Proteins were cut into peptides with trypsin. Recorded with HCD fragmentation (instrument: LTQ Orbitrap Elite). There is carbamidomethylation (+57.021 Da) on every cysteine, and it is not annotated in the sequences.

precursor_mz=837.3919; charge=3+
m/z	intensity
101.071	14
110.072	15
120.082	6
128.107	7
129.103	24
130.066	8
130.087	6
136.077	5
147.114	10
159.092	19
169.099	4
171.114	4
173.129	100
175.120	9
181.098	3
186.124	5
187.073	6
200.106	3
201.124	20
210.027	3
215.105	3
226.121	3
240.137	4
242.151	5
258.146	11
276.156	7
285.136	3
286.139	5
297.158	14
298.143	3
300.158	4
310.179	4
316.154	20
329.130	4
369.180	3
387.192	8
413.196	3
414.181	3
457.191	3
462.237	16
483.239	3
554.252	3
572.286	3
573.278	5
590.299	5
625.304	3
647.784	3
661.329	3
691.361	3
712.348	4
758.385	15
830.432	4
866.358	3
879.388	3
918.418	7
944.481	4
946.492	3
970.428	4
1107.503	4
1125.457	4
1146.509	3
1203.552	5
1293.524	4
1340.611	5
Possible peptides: {"TVDALQ[Deamidated]FHEQHGEVCPAQWEK": "35%", "TVDALQFHEQ[Deamidated]HGEVCPAQWEK": "30%", "TVDALQFHEQHGEVCPAQWEK picked at isotope +1": "25%"}
Measured neutral mass: 2509.154 Da
Identified fragments (top candidate): y1 147.114; y2 276.156; y3 462.237; y4 590.299; y5 661.329; y6 758.385; y7 918.418; y10 1203.552; y11 1340.611; b2 201.124; b3 316.154; b4 387.192; y1-H2O 129.103; y1-NH3 130.087; y2-H2O 258.146; y4-H2O 572.286; b3-H2O 298.143; b4-H2O 369.180; a2 173.129; internal PA 169.099; internal DA 187.073; internal AQ 200.106; internal VD 215.105; internal FH 285.136; internal VDA 286.139; internal PAQ 297.158; internal DAL 300.158; internal CPA 329.130; internal Q[Deamidated]FH 414.181; internal CPAQ 457.191; internal PAQW 483.239; imm Q 101.071; imm H 110.072; imm F 120.082; imm W 159.092